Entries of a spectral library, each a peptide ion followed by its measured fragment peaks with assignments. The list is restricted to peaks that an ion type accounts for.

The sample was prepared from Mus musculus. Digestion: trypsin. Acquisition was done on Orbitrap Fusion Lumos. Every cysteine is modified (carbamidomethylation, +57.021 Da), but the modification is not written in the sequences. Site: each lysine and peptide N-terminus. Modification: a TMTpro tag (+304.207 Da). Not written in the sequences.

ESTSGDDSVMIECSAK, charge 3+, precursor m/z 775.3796
305.214|451 = tag ion
434.256|155 = b1
451.319|999 = y1
521.287|82 = b2
522.356|240 = y2
609.388|228 = y3
622.336|177 = b3
769.418|154 = y4
881.418|179 = b6
996.441|68 = b7
1065.464|510 = b8-H2O
1083.474|335 = b8
1182.542|186 = b9
Estimated probability: 99%

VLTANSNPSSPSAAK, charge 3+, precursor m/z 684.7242
305.214|705 = tag ion
376.288|182 = a1
404.282|554 = b1
451.319|999 = y1
517.366|379 = b2
522.357|473 = y2
593.394|268 = y3
600.403|146 = b3-H2O
618.414|397 = b3
671.440|93 = b4-H2O
680.425|292 = y4
689.451|332 = b4
777.478|475 = y5
803.492|258 = b5
872.515|114 = b6-H2O
890.526|128 = b6
1004.567|252 = b7
Estimated probability: 99%

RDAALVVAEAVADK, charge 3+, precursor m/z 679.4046
143.118|71 = internal VA-CO
171.113|84 = internal VA
201.087|75 = internal AE
305.214|385 = tag ion
359.712|67 = b4++
451.319|841 = y1
566.344|265 = y2
620.356|57 = y3-NH3
701.388|61 = b4-NH3
736.451|137 = y4
803.504|90 = a5
807.487|101 = y5
814.470|74 = b5-NH3
831.498|459 = b5
902.570|151 = a6
913.540|56 = b6-NH3
930.567|803 = b6
1029.635|698 = b7
1072.675|61 = a8
1100.672|680 = b8
1201.718|242 = a9
1229.714|999 = b9
1272.755|585 = a10
1300.751|437 = b10
Estimated probability: 99%

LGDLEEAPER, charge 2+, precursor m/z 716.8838
112.087|52 = imm R-NH3
157.108|37 = y1-H2O
158.092|79 = y1-NH3
169.097|38 = internal AP
175.119|645 = y1
199.107|103 = internal PE-CO
215.139|54 = internal LE-CO
227.102|173 = internal PE
241.081|48 = internal EE-H2O
243.133|123 = internal LE
259.092|67 = internal EE
286.139|59 = internal GDL
287.135|61 = y2-NH3
305.214|284 = tag ion
372.176|55 = internal LEE
384.187|537 = y3-NH3
390.303|85 = a1
401.214|270 = y3
415.181|43 = internal GDLE
418.298|179 = b1
455.224|131 = y4-NH3
472.251|770 = y4
475.319|42 = b2
583.282|49 = y5-H2O
590.346|360 = b3
601.293|332 = y5
703.430|141 = b4
730.335|68 = y6
832.472|208 = b5
843.419|999 = y7
941.419|46 = y8-NH3
958.444|51 = y8
961.513|204 = b6
1015.466|157 = y9
1032.551|87 = b7
Estimated probability: 99%

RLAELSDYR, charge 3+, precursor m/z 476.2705
112.087|34 = imm R-NH3
136.076|179 = imm Y
158.092|90 = y1-NH3
175.119|293 = y1
305.214|161 = tag ion
321.156|127 = y2-NH3
323.224|61 = b3++
338.182|999 = y2
444.288|94 = b5++
487.801|35 = b6++
540.241|38 = y4
557.372|74 = b2-NH3
628.409|50 = b3-NH3
653.325|50 = y5
757.451|39 = b4-NH3
774.478|54 = b4
782.366|38 = y6
853.403|65 = y7
966.486|84 = y8
1089.621|229 = b7
Estimated probability: 99%

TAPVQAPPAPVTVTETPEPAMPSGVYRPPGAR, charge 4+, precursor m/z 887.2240
141.102|104 = internal AP-CO
169.097|143 = internal AP
169.133|165 = internal PV-CO
175.118|238 = y1
195.112|137 = internal PP
197.128|163 = internal PV
199.107|98 = internal TP
227.103|77 = internal PE
266.149|243 = internal APP
280.165|192 = internal PVT-H2O
298.175|191 = internal PVT
305.214|292 = tag ion
325.186|93 = internal PVQ
406.261|314 = b1
459.287|73 = b2-H2O
462.270|81 = internal PPAPV
477.298|999 = b2
497.282|271 = y5
574.350|238 = b3
645.424|165 = a4
673.419|466 = b4
801.477|441 = b5
872.514|644 = b6
956.466|113 = y18++
1139.592|234 = y11-NH3
1438.726|114 = y14-NH3
1455.748|729 = y14
1681.844|578 = y16
2012.979|396 = y19
2112.045|223 = y20
2213.091|344 = y21
2409.215|602 = y23
2577.305|373 = y25
2674.357|931 = y26
Estimated probability: 99%